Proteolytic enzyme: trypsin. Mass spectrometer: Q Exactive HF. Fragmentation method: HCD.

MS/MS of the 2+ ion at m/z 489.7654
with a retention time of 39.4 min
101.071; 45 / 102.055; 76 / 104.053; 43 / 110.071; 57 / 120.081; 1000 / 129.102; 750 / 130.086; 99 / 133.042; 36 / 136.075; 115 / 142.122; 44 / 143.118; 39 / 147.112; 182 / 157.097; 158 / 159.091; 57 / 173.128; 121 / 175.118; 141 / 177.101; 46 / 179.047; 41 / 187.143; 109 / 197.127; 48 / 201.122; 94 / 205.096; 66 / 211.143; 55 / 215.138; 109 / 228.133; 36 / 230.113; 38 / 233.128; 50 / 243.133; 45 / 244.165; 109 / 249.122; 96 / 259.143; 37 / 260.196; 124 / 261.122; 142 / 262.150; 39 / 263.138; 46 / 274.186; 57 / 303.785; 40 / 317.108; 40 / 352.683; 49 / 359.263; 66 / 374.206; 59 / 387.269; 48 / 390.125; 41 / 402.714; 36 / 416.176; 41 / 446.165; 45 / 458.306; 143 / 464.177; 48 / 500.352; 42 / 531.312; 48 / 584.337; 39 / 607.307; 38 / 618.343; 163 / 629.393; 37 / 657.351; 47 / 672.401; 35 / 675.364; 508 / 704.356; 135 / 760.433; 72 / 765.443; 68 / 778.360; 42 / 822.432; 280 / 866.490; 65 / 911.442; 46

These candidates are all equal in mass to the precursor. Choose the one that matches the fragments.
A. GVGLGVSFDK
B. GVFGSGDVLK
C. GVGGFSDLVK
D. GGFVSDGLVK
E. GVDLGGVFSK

B = GVFGSGDVLK.

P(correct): 0.99
Ion assignments:
- imm(F), 120.081
- a2, 129.102
- y7, 675.364
- y8, 822.432
- y1, 147.112
- y6, 618.343
- b2, 157.097
- y2, 260.196
- y1-NH3, 130.086
- int(FG), 205.096
- y3, 359.263
- y5, 531.312
- y7-H2O, 657.351
- int(FG-CO), 177.101
- int(GSGD), 317.108
- y8-H2O^2, 402.714